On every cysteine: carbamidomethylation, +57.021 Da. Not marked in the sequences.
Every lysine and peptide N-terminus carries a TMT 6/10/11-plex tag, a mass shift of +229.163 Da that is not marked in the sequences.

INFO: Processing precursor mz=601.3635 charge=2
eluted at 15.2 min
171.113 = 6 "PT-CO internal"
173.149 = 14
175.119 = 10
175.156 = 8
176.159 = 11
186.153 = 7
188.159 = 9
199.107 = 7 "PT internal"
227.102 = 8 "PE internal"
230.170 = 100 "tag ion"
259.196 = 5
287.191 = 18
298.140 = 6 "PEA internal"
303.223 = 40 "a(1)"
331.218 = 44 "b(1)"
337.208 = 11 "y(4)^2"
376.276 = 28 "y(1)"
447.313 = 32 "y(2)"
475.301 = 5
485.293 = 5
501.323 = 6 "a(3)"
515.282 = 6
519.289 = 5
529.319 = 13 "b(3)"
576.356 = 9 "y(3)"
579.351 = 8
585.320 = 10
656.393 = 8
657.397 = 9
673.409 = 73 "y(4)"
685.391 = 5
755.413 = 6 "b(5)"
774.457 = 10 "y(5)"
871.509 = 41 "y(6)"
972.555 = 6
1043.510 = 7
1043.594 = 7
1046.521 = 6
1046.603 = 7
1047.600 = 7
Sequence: TPTPEAK, probability 0.99
Calculated monoisotopic mass: 1200.7120 Da; Precursor mass error: +0.4 ppm; Bond coverage: 6 of 6; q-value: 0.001; Precursor neutral mass: 1200.712 Da; Residues the ladder does not order: none

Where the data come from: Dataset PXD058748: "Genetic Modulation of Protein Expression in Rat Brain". Sample source (organism): Rattus norvegicus. Sample details: material: whole brain. Proteins were cut into peptides with trypsin. MS2 spectra: HCD, acquired on Orbitrap Fusion.